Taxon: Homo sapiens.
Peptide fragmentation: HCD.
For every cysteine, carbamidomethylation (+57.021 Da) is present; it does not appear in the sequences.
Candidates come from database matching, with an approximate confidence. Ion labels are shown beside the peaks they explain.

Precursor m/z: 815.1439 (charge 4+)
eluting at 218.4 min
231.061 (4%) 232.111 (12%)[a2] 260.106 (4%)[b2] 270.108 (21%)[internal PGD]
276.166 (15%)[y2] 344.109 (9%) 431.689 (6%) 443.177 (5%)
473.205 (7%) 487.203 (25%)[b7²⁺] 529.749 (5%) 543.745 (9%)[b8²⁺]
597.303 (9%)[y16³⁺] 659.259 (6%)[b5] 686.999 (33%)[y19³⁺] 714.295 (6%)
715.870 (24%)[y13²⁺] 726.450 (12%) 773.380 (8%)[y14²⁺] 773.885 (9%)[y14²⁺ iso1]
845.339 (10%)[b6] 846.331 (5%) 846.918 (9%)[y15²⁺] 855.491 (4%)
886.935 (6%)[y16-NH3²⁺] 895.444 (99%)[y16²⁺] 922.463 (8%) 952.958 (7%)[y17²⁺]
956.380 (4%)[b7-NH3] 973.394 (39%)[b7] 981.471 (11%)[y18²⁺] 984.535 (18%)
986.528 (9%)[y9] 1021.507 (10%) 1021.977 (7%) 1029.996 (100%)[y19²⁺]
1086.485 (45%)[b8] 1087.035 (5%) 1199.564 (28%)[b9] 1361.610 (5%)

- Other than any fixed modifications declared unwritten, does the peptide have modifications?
  Modifications to report: none.

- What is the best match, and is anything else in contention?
  CVFDHWQILPGDPFDNSSRPSQVVAETR
Posterior probability: 99%

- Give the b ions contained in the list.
  b2, b5, b6, b7, b8 and b9.